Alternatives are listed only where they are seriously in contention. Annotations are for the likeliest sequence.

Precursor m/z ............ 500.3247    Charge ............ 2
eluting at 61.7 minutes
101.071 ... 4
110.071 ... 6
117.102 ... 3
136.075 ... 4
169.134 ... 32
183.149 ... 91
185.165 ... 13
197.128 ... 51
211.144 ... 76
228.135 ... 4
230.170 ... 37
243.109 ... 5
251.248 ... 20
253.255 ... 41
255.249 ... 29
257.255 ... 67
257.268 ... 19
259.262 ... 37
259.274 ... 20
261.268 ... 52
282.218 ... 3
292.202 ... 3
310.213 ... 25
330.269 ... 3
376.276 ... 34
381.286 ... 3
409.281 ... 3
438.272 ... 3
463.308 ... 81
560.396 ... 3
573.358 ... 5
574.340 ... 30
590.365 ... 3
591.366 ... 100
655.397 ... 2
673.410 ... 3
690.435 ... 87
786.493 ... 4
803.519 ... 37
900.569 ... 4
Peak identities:
y1	376.276
y2	463.308
y3	591.366
y4	690.435
y5	803.519
y6	900.569
b2	197.128
b3	310.213
b4	409.281
y3-H2O	573.358
y3-NH3	574.340
y4-NH3	673.410
y5-NH3	786.493
b3-H2O	292.202
a2	169.134
a3	282.218
a4	381.286
internal PL-CO	183.149
internal PL	211.144
internal VQ	228.135
internal PLVQ	438.272
immonium Q	101.071
intact tag	230.170
Leading candidate: VPLVQSK[TMT6plex] (very strong)
Modifications: a TMT 6/10/11-plex tag on K7
Formula: C43[13C]4H83N10[15N]O12
Calculated mass: 998.6327 Da
Error: +2.1 ppm
Intensity explained: 69%
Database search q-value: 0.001
From protein: Small ribosomal subunit protein uS4 (MGAL_10B044863, A0A8B6H5I1)
Organism: Mytilus galloprovincialis
Order taken from the database: none

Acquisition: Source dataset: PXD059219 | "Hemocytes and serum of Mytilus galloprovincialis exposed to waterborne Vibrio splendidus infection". This sample is of Mytilus galloprovincialis origin. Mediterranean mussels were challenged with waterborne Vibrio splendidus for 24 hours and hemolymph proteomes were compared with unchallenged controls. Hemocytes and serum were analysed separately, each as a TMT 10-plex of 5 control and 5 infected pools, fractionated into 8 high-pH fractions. Recorded for this sample: run type: fraction series; material: hemocytes; tmt mix: 5 control and 5 Vibrio splendidus infected pools; fraction: high pH fraction 4. Digestion enzyme: trypsin. Note that the instrument was LTQ Orbitrap Elite.